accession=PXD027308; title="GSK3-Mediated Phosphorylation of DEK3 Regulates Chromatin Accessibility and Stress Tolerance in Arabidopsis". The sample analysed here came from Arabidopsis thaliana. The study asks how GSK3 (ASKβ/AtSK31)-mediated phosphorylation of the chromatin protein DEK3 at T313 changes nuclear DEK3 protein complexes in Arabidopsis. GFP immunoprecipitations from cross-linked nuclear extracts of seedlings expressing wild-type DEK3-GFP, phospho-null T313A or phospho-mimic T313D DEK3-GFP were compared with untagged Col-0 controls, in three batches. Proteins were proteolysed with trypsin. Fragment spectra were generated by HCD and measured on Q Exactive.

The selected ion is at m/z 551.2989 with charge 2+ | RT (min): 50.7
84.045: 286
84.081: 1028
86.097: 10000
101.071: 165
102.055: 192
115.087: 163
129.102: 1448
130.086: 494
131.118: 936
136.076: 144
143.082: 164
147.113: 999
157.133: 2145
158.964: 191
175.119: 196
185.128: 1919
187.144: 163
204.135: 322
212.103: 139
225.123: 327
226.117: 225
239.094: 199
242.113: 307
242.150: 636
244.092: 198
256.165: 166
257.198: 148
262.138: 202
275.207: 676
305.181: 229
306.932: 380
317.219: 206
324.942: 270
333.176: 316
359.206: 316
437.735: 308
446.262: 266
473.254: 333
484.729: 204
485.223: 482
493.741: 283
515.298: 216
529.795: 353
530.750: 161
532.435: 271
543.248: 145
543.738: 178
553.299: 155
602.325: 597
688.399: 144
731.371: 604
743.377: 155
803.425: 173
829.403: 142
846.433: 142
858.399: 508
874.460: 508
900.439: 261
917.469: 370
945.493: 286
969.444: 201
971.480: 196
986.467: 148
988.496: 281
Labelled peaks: y1 147.113 | y2 262.138 | y3 333.176 | y4 446.262 | y7 846.433 | y8 917.469 | y9 988.496 | b2 185.128 | b3 256.165 | y1-H2O 129.102 | y1-NH3 130.086 | y7-NH3 829.403 | y8-NH3 900.439 | y9-NH3 971.480 | a2 157.133 | int. AA-CO 115.087 | int. AA 143.082 | Imm-K-NH3 84.081 | Imm-L/I 86.097
Interpretation: IAADNK[Carbamyl]LADK [80%]